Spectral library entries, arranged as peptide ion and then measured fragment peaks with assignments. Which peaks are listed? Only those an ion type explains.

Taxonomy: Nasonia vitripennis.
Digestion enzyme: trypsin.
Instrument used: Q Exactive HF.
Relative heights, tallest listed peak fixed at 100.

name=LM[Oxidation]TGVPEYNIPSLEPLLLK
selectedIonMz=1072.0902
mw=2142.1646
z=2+
Mass	RA	assignment
1625.913	100	y14+
1009.629	66	y9+
583.417	25	y5+
261.126	22	b2+
490.268	21	a5+
518.264	19	b5+
500.253	19	b5-H2O+
617.291	19	internal-PEYNI
419.195	18	b4+
454.266	14	b5-CH4SO+
405.179	14	internal-M[Oxidation]TGV
504.207	12	internal-PEYN
1399.818	9	y12+
1236.761	8	y11+
1122.717	8	y10+
362.173	8	b3+
401.184	7	b4-H2O+
227.102	7	internal-PE
813.463	6	y14++
258.144	6	internal-TGV
249.090	6	internal-M[Oxidation]T
712.461	5	y6+
228.133	4	internal-NI
1608.894	4	y14-NH3+
260.196	4	y2+
1134.547	4	b10+
427.217	4	internal-PSLE
147.113	4	y1+
211.144	4	internal-IP
390.163	4	internal-PEY
298.176	3	b3-CH4SO+
637.358	3	internal-PSLEPL
ID confidence: confident, 99%

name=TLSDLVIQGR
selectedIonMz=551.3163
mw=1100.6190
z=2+
Mass	RA	assignment
187.144	100	a2+
86.097	70	Imm-L/I
887.494	47	y8+
215.139	32	b2+
473.283	19	y4+
572.352	17	y5+
685.434	12	y6+
173.128	11	internal-LS-CO
175.119	10	y1+
800.461	10	y7+
101.071	8	Imm-Q
360.198	7	y3+
84.045	6	Imm-Q-NH3
201.123	6	internal-LS
232.140	5	y2+
183.112	5	internal-LS-H2O
316.150	5	internal-LSD
417.199	4	b4+
399.186	3	b4-H2O+
542.310	3	precursor-H2O++
512.274	2	b5-H2O+
ID confidence: confident, 99%

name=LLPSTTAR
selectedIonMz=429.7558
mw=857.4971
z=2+
Mass	RA	assignment
86.097	100	Imm-L/I
316.671	95	y6++
199.180	64	a2+
632.336	50	y6+
70.066	46	Imm-P
535.283	31	y5+
227.175	17	b2+
448.251	16	y4+
175.119	11	y1+
185.092	8	internal-PS
157.097	8	internal-PS-CO
307.667	8	y6-H2O++
614.329	6	y6-H2O+
145.097	4	internal-TA-CO
173.092	4	internal-TA
74.061	3	Imm-T
347.203	2	y3+
215.624	1	y4-H2O++
ID confidence: confident, 99%

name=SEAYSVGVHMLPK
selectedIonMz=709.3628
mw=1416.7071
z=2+
Mass	RA	assignment
217.082	100	b2+
288.118	88	b3+
244.165	65	y2+
129.102	62	y1-H2O+
967.540	56	y9+
781.438	48	y7+
136.076	43	Imm-Y
189.087	38	a2+
1130.597	26	y10+
147.113	23	y1+
207.112	21	internal-AY-CO
880.507	19	y8+
1201.640	16	y11+
625.353	15	y5+
1174.544	15	b11+
110.071	13	Imm-H
425.195	12	internal-GVHM
226.154	11	y2-H2O+
357.249	11	y3+
130.086	11	y1-NH3+
382.188	10	internal-HML
565.799	9	y10++
423.188	8	a4+
488.294	8	y4+
270.109	8	b3-H2O+
484.274	7	y9++
930.434	7	b9+
601.322	7	y11++
235.107	7	internal-AY
269.107	6	internal-HM
451.183	6	b4+
304.128	6	internal-AYS-H2O
322.138	6	internal-AYS
ID confidence: confident, 99%